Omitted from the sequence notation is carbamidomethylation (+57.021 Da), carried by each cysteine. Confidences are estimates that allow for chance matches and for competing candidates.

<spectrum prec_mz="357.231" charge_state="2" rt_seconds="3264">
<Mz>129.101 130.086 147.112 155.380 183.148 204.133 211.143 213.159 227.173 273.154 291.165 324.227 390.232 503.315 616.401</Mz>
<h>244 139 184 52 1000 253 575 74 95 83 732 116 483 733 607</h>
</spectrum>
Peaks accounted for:
ion	m/z
y(1) +K	147.112
y(2) +G	204.133
y(3) +S	291.165
y(4) +V	390.232
y(5) +I	503.315
y(6) +L	616.401
b(2) +PL	211.143
b(3) +I	324.227
y(1)-H2O	129.101
y(1)-NH3	130.086
y(3)-H2O	273.154
a(2)	183.148
internal IV	213.159
internal LI	227.173
Top candidate: PLIVSGK, near certain, 99%
PTMs: none
Elemental formula: C33H60N8O9
Bond coverage: 6 of 6
Protein: Vitellogenin-1 (vit-1, P55155)
Protein positions: 843-849
Protein's organism: Caenorhabditis elegans
Measured neutral mass: 712.447 Da

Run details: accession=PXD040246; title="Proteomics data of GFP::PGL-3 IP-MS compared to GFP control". The sample under study is from Caenorhabditis elegans. The proteins were cleaved with trypsin. Setup: Orbitrap Exploris 480, HCD.